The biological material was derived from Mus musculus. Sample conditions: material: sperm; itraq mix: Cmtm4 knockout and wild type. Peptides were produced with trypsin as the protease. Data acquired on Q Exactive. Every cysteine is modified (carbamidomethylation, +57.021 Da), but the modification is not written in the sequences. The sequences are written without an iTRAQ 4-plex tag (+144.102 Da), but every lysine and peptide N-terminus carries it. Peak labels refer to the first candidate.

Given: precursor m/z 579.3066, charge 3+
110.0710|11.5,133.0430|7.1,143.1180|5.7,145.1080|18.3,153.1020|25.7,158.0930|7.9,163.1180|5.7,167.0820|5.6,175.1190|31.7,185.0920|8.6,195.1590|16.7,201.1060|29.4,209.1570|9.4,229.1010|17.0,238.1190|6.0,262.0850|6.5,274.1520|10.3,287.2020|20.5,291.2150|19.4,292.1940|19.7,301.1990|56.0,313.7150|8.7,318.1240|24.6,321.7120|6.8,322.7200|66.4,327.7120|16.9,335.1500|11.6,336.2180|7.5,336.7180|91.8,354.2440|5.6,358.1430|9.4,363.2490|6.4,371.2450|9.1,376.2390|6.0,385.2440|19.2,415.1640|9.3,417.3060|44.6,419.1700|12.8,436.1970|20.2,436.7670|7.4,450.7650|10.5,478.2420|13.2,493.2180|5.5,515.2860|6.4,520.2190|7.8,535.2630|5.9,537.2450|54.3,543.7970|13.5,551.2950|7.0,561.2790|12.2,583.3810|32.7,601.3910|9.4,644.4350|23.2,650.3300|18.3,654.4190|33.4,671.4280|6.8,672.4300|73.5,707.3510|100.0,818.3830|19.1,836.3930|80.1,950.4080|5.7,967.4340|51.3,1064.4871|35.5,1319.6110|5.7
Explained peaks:
mz,ion
175.1190,y(1)
335.1500,y(2)
436.1970,y(3)
537.2450,y(4)
650.3300,y(5)
707.3510,y(6)
836.3930,y(7)
967.4340,y(8)
1064.4871,y(9)
1319.6110,y(12)
417.3060,b(1)
209.1570,b(1)++
601.3910,b(3)
301.1990,b(3)++
672.4300,b(4)
336.7180,b(4)++
385.2440,b(5)++
450.7650,b(6)++
515.2860,b(7)++
543.7970,b(8)++
158.0930,y(1)-NH3
318.1240,y(2)-NH3
419.1700,y(3)-NH3
520.2190,y(4)-NH3
818.3830,y(7)-H2O
950.4080,y(8)-NH3
583.3810,b(3)-H2O
292.1940,b(3)-H2O++
654.4190,b(4)-H2O
327.7120,b(4)-H2O++
376.2390,b(5)-H2O++
644.4350,a(4)
167.0820,PS-H2O internal
185.0920,PS internal
201.1060,PM-CO internal
229.1010,PM internal
262.0850,TC internal
358.1430,PME internal
415.1640,PMEG internal
133.0430,imm C(cam)
145.1080,whole tag
Peptide call: KPSAPMEGLTTCR
Confidence in the match: very high
Alternatives: n/a
Calculated monoisotopic mass: 1734.9000 Da | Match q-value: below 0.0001 | Species: Mus musculus | Observed mass: 1734.898 Da | Order taken from the database: P2-S3